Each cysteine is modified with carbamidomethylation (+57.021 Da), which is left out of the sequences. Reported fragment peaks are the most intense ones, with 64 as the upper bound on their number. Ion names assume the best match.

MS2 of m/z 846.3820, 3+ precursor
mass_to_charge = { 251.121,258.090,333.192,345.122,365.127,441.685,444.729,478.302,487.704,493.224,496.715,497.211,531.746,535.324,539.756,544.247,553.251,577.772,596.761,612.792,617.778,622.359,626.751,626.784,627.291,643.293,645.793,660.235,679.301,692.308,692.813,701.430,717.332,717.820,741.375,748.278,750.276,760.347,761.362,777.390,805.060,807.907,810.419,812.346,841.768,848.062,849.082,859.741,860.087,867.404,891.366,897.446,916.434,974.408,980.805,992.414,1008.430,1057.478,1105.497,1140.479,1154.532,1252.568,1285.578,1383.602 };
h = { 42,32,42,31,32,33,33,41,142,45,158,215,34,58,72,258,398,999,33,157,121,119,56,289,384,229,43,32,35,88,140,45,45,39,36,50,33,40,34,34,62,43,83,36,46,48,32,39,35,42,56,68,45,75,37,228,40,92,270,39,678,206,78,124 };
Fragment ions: {"478.302": "y4", "535.324": "y5", "622.359": "y6", "810.419": "y8", "897.446": "y9", "1057.478": "y10", "1154.532": "y11", "577.772": "y11^2", "1285.578": "y12", "643.293": "y12^2", "365.127": "b3", "493.224": "b4", "891.366": "b8", "992.414": "b9", "496.715": "b9^2", "1105.497": "b10", "553.251": "b10^2", "1252.568": "b11", "626.784": "b11^2", "1383.602": "b12", "692.308": "b12^2", "974.408": "b9-H2O", "487.704": "b9-H2O^2", "544.247": "b10-H2O^2", "617.778": "b11-H2O^2", "812.346": "b14-NH3^2", "258.090": "PC internal", "333.192": "GFK internal", "345.122": "PCS internal", "627.291": "b11^2+i", "692.813": "b12^2+i"}
Peptide call: CGFKPGEDTIFMPCSGMSGAFLK
Probability correct: 99%
Other possibilities: none found
Mods: only the fixed ones
Mass error: -0.7 ppm
Explained intensity: 77%
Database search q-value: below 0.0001
Order not fixed by the main ion series: C1-F3, P5-D8, G16-M17, A20-K23

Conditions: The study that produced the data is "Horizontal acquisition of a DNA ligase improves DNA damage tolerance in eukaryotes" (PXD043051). This one is from Adineta vaga. Experimental condition: material: whole animal soluble protein extract. Digestion was done with trypsin. Instrument = timsTOF Pro.